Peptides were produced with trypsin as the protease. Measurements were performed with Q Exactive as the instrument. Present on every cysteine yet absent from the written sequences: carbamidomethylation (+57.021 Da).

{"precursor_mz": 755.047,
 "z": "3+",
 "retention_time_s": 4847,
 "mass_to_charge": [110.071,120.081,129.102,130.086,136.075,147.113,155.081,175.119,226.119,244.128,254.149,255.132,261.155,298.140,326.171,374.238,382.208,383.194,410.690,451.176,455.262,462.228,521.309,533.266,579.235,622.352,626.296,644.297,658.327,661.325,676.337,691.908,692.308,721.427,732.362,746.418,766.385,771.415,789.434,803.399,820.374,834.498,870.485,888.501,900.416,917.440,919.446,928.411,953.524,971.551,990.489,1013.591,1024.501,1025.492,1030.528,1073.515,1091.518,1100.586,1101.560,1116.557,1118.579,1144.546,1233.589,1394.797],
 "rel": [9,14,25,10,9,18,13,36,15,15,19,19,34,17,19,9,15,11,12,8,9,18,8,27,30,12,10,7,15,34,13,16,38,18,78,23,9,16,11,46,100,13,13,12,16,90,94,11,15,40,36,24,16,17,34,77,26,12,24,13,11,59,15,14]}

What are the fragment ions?
110.071  imm H
155.081  a(2)
175.119  y(1)
226.119  ATA-H2O internal
244.128  ATA internal
410.690  b(7)^2
451.176  b(4)
462.228  y(4)
533.266  y(5)
579.235  b(5)
644.297  y(6)-NH3
661.325  y(6)
692.308  b(6)
732.362  y(7)
766.385  b(15)^2
803.399  y(8)
820.374  b(7)
900.416  y(9)-NH3
917.440  y(9)
919.446  b(8)
990.489  b(9)
1030.528  y(10)
1073.515  b(10)-H2O
1091.518  b(10)
1101.560  y(11)
1144.546  b(11)-H2O
1233.589  b(12)

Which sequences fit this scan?
(-17.03)-QAMHQLQVATAALNAAQATADR
Posterior probability: 0.99

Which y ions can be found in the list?
y1, y4, y5, y6, y7, y8, y9, y10 and y11.

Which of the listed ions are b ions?
b4, b5, b6, b7, b8, b9, b10, b12 and b15.

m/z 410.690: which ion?
The peak at m/z 410.690 belongs to b(7)^2, i.e. the first 7 residues (QAMHQLQ), charge 2+.

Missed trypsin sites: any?
No, none.